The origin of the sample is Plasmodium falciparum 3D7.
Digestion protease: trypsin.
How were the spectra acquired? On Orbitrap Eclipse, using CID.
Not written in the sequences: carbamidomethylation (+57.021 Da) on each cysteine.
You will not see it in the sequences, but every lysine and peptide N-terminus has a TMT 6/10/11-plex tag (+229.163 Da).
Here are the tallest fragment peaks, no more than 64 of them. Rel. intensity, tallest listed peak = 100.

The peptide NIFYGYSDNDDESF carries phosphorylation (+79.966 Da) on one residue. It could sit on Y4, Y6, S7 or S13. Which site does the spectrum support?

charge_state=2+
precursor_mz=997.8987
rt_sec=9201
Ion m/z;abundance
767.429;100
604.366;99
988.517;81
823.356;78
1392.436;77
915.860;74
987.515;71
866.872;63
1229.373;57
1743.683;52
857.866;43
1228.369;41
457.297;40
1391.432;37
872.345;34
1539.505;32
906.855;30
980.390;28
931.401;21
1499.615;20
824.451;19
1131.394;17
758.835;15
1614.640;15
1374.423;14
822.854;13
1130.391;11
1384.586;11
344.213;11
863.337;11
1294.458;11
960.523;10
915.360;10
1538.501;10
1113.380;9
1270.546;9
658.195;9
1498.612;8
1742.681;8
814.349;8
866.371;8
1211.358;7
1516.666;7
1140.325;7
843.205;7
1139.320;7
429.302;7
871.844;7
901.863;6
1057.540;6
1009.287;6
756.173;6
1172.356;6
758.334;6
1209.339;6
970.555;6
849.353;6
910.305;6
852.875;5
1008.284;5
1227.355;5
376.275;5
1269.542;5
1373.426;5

The answer is S7, corresponding to NIFYGYS[Phospho]DNDDESF. S7 fits b6 at 987.515 and y8 at 1008.284; the alternative, Y6, fails to. Compatible with b4 at 767.429, b6 at 987.515 and y10 at 1228.369: S7. Not compatible: Y4. b8 at 1269.542, b10 at 1498.612 and b12 at 1742.681 can be matched with the modification on S7, but not with it on S13.

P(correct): 99%
Fragment assignments:
767.429	b4
604.366	b3
988.517	b6 M+1
987.515	b6
1229.373	y10 M+1
1228.369	y10
457.297	b2
1391.432	y11
824.451	b5
1130.391	y10-H3PO4
344.213	b1
1538.501	y12
1498.612	b10
1742.681	b12
429.302	a2
1009.287	y8 M+1
910.305	y8-H3PO4
1008.284	y8
1269.542	b8
1373.426	y11-H2O